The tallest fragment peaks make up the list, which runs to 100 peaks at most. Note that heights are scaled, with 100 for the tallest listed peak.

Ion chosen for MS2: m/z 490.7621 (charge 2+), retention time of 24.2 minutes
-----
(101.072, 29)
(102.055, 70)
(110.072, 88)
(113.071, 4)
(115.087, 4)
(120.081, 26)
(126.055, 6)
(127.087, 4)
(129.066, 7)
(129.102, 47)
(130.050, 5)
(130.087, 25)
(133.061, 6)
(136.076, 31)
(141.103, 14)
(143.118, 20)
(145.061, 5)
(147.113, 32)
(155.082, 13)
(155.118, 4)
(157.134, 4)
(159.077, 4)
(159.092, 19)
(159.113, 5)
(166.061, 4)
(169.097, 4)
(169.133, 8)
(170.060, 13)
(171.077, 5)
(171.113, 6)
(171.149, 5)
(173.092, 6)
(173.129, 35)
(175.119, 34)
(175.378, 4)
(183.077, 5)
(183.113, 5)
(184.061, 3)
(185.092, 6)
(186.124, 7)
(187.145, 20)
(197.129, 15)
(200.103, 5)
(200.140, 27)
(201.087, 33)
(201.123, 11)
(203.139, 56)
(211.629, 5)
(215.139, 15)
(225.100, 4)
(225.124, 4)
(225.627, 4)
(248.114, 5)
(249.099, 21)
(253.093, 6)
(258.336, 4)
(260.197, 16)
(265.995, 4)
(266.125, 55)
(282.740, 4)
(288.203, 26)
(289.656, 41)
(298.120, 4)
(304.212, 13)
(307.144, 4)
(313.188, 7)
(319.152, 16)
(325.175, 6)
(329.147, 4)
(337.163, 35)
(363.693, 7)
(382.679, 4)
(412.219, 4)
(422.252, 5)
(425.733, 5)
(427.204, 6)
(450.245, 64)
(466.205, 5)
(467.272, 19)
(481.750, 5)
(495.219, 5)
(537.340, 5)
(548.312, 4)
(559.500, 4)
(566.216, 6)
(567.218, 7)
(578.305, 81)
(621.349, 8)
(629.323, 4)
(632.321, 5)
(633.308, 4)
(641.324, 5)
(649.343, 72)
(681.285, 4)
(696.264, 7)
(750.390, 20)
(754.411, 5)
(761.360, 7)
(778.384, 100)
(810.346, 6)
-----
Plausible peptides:
- HQALQAEIA (98%)
Modifications: none
Formula: C42H69N13O14
Error: +1.0 ppm
Cleavages seen: 6 of 8
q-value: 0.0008
Protein's organism: Homo sapiens
Observed mass: 979.510 Da
Termini: one end was not made by the enzyme
Identified fragments: 203.139 y2, 266.125 b2, 337.163 b3, 450.245 b4, 225.627 b4++, 578.305 b5, 289.656 b5++, 649.343 b6, 325.175 b6++, 778.384 b7, 248.114 b2-H2O, 249.099 b2-NH3, 319.152 b3-H2O, 632.321 b6-NH3, 761.360 b7-NH3, 422.252 a4, 621.349 a6, 750.390 a7, 173.092 AE-CO internal, 183.077 AE-H2O internal, 200.103 QA internal, 201.087 AE internal, 313.188 QAL internal, 329.147 QAE internal, 101.072 Imm-Q, 102.055 Imm-E, 110.072 Imm-H

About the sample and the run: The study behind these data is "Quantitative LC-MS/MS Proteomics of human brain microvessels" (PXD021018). The sample originates from Homo sapiens. Label-free quantitative proteomics of microvessels isolated from human brain samples to measure drug-metabolizing enzymes, transporters and other proteins for use in physiologically based pharmacokinetic models. The samples are individual donor brains. Sample conditions: material: brain microvessels; extract: tryptic peptides (FASP). Enzymatic digestion was performed using trypsin. Tandem mass spectra were obtained on Q Exactive HF by means of HCD fragmentation.